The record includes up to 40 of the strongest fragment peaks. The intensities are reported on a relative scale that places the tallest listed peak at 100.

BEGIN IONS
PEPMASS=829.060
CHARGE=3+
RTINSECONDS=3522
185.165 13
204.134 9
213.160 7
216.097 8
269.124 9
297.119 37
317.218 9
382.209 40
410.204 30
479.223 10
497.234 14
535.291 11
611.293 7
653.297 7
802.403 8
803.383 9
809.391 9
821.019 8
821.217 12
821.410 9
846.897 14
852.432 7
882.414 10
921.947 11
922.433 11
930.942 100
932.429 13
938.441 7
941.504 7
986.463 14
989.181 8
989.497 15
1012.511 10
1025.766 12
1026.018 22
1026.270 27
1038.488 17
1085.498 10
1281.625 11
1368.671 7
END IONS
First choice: (pyro)-QNAISQPASGSTFSHHSMVSMLGK [99%]
Mods: cyclisation to pyroglutamate on the N-terminus; Monoisotopic mass: 2484.1526 Da; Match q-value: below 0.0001; Precursor neutral mass: 2484.158 Da; Order not shown by the fragments: Q1-A3, G10-H15, S17-V19, S20-M21, G23-K24
Fragment matches: [(204.134, "y2"), (317.218, "y3"), (535.291, "y5"), (852.432, "y8"), (989.497, "y9"), (803.383, "y15^2"), (846.897, "y16^2"), (882.414, "y17^2"), (930.942, "y18^2"), (1038.488, "y20^2"), (297.119, "b3"), (410.204, "b4"), (497.234, "b5"), (922.433, "y18-NH3^2"), (986.463, "y19-NH3^2"), (479.223, "b5-H2O"), (269.124, "a3"), (382.209, "a4"), (216.097, "internal-SQ")]

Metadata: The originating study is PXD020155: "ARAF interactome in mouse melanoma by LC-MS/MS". The sample comes from Mus musculus. Sample conditions: strain: NRAS-mutated mouse melanoma cells; material: cultured melanoma cells; medium: HAM F-12 with 10% fetal bovine serum; extract: anti-ARAF immunoprecipitation, on-bead tryptic digest. Digestion was done with trypsin. Measured on Q Exactive HF-X (HCD).